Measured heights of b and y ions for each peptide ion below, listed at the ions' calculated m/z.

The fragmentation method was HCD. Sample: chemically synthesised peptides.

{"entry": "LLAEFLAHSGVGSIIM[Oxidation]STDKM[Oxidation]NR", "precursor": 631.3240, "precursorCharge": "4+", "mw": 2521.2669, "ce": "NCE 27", "peak_list": [[766.040, 100, "y21^3+"], [227.175, 25, "b2"], [745.378, 17, "b21^3+"], [803.735, 16, "y22^3+"], [699.347, 13, "y19^3+"], [742.361, 12, "y20^3+"], [742.366, 12, "y13^2+"], [814.393, 6, "y15^2+"], [882.922, 5, "y16^2+"], [650.324, 5, "y18^3+"], [918.441, 5, "y17^2+"], [692.832, 5, "y12^2+"], [612.629, 4, "y17^3+"], [298.213, 3, "b3"], [770.877, 3, "y14^2+"], [564.263, 2, "y9^2+"], [588.950, 2, "y16^3+"], [282.650, 2, "y4^2+"], [664.321, 1, "y11^2+"], [867.399, 1, "y7"], [574.324, 1, "b5"], [1014.434, 1, "y8"], [448.255, 1, "b8^2+"], [427.255, 1, "b4"], [507.721, 1, "y8^2+"], [520.282, 1, "b10^2+"], [175.119, 1, "y1"]]}

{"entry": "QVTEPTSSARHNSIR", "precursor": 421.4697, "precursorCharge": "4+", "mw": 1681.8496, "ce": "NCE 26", "peak_list": [[514.273, 100, "y9^2+"], [409.218, 63, "y11^3+"], [613.323, 44, "y11^2+"], [470.757, 30, "y8^2+"], [564.797, 29, "y10^2+"], [427.241, 8, "y7^2+"], [458.225, 7, "b4"], [343.185, 7, "y9^3+"], [175.119, 3, "y1"], [314.174, 3, "y8^3+"], [228.134, 3, "b2"], [677.845, 3, "y12^2+"], [626.337, 2, "y5"], [375.235, 2, "y3"], [518.938, 2, "y14^3+"], [313.672, 1, "y5^2+"], [376.867, 1, "y10^3+"], [329.182, 1, "b3"], [489.278, 1, "y4"], [391.723, 1, "y6^2+"], [728.369, 1, "y13^2+"], [288.203, 1, "y2"], [555.277, 1, "b5"]]}

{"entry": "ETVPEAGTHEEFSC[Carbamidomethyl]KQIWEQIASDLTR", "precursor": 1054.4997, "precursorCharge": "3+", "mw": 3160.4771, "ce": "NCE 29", "peak_list": [[1218.611, 100, "y10"], [662.347, 74, "y6"], [1032.532, 60, "y9"], [1416.667, 58, "y24^2+"], [903.489, 58, "y8"], [231.098, 56, "b2"], [775.431, 39, "y7"], [1331.695, 35, "y11"], [389.251, 34, "y3"], [591.310, 31, "y5"], [915.902, 24, "b16^2+"], [972.444, 24, "b17^2+"], [1268.100, 16, "y21^2+"], [330.166, 16, "b3"], [175.119, 15, "y1"], [1459.754, 14, "y12"], [1189.066, 11, "y19^2+"], [504.278, 10, "y4"], [991.494, 8, "y16^2+"], [1180.512, 8, "b11"], [276.167, 8, "y2"], [1065.484, 8, "b18^2+"], [917.959, 7, "y15^2+"], [1303.619, 6, "y22^2+"], [1250.576, 6, "b21^2+"], [1239.589, 6, "y20^2+"], [1120.536, 6, "y18^2+"], [627.298, 5, "b6"], [1368.140, 5, "y23^2+"], [851.872, 5, "b15^2+"], [922.427, 5, "b9"], [1051.469, 5, "b10"], [874.443, 4, "y14^2+"], [785.368, 4, "b8"], [1327.580, 4, "b12"]]}

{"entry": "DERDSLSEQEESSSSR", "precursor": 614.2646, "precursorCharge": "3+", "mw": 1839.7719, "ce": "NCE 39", "peak_list": [[523.247, 100, "y5"], [652.290, 83, "y6"], [781.332, 63, "y7"], [716.321, 52, "b6"], [436.215, 41, "y4"], [603.237, 40, "b5"], [932.396, 39, "b8"], [803.353, 34, "b7"], [349.183, 25, "y3"], [175.119, 23, "y1"], [909.391, 18, "y8"], [516.205, 16, "b4"], [262.151, 14, "y2"], [401.178, 12, "b3"], [1060.454, 11, "b9"], [245.077, 5, "b2"], [1038.433, 5, "y9"], [402.180, 4, "b7^2+"], [1189.497, 4, "b10"], [1125.465, 3, "y10"], [466.701, 2, "b8^2+"], [595.252, 2, "b10^2+"], [302.122, 2, "b5^2+"], [218.611, 1, "y4^2+"]]}

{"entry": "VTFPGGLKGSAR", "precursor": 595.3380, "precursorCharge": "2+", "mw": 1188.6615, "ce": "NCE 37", "peak_list": [[421.746, 100, "y9^2+"], [842.484, 94, "y9"], [745.432, 33, "y8"], [175.119, 26, "y1"], [495.280, 19, "y10^2+"], [518.305, 19, "y5"], [373.219, 18, "y8^2+"], [390.210, 16, "y4"], [201.123, 13, "b2"], [688.410, 12, "y7"], [989.553, 12, "y10"], [344.709, 5, "y7^2+"], [631.389, 5, "y6"]]}

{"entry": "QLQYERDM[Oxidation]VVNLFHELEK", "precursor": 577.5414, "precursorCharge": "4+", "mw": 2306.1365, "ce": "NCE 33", "peak_list": [[655.341, 100, "y5"], [802.409, 97, "y6"], [147.113, 82, "y1"], [1029.536, 75, "y8"], [328.174, 43, "y5^2+"], [242.150, 42, "b2"], [646.652, 41, "y15^3+"], [389.239, 38, "y3"], [515.272, 37, "y8^2+"], [518.282, 36, "y4"], [915.493, 32, "y7"], [549.284, 30, "y13^3+"], [564.806, 29, "y9^2+"], [401.708, 24, "y6^2+"], [745.371, 22, "y12^2+"], [276.155, 12, "y2"], [969.475, 11, "y15^2+"], [592.298, 10, "y14^3+"], [458.250, 10, "y7^2+"], [497.250, 8, "y12^3+"]]}

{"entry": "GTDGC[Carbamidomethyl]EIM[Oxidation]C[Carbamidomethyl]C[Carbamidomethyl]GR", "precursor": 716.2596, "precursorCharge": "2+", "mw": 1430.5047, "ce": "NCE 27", "peak_list": [[699.237, 100, "y5"], [812.321, 62, "y6"], [941.364, 54, "y7"], [552.202, 53, "y4"], [579.712, 20, "y9^2+"], [232.140, 19, "y2"], [392.171, 19, "y3"], [637.225, 18, "y10^2+"], [1101.394, 17, "y8"], [1158.416, 17, "y9"], [551.201, 16, "y8^2+"], [1273.443, 13, "y10"], [733.282, 13, "b7"], [159.076, 11, "b2"], [491.155, 11, "b5"], [620.198, 9, "b6"], [331.125, 7, "b4"], [175.119, 7, "y1"], [880.318, 6, "b8"], [274.103, 4, "b3"], [687.749, 4, "y11^2+"], [1040.348, 2, "b9"], [406.664, 2, "y6^2+"]]}

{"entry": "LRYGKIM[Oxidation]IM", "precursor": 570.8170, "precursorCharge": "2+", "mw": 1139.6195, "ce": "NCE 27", "peak_list": [[496.292, 100, "b8^2+"], [439.749, 44, "b7^2+"], [731.456, 31, "b6"], [618.372, 19, "b5"], [878.492, 18, "b7"], [263.142, 17, "y2"], [410.178, 12, "y3"], [150.058, 11, "y1"], [270.192, 9, "b2"], [871.442, 9, "y7"], [523.262, 5, "y4"], [490.277, 3, "b4"], [366.232, 3, "b6^2+"], [514.275, 2, "y8^2+"], [433.256, 2, "b3"], [708.378, 2, "y6"]]}

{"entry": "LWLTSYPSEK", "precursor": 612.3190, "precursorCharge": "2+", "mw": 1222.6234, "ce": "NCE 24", "peak_list": [[924.467, 100, "y8"], [300.171, 75, "b2"], [811.383, 52, "y7"], [710.336, 17, "y6"], [460.240, 11, "y4"], [413.255, 11, "b3"], [623.304, 7, "y5"], [555.777, 6, "y9^2+"], [1110.547, 5, "y9"], [514.302, 4, "b4"], [462.737, 1, "y8^2+"], [601.334, 1, "b5"], [147.113, 1, "y1"], [363.187, 1, "y3"], [764.398, 1, "b6"], [276.155, 1, "y2"]]}

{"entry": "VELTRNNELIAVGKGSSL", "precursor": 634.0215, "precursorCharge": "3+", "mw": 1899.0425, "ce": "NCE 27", "peak_list": [[718.409, 100, "y8"], [548.304, 66, "y6"], [1069.564, 60, "b9"], [647.372, 58, "y7"], [956.480, 49, "b8"], [478.743, 48, "b8^2+"], [229.118, 35, "b2"], [831.493, 32, "y9"], [535.285, 30, "b9^2+"], [836.473, 26, "y16^2+"], [132.102, 25, "y1"], [841.465, 19, "b16^2+"], [416.250, 8, "y9^2+"], [779.931, 8, "y15^2+"], [491.282, 8, "y5"], [827.437, 8, "b7"], [1182.648, 8, "b10"], [219.134, 7, "y2"], [900.994, 7, "y17^2+"], [627.346, 7, "b11^2+"], [1253.685, 6, "b11"], [414.222, 5, "b7^2+"], [591.828, 5, "b10^2+"], [599.351, 5, "b5"], [363.187, 5, "y4"], [324.190, 5, "y7^2+"]]}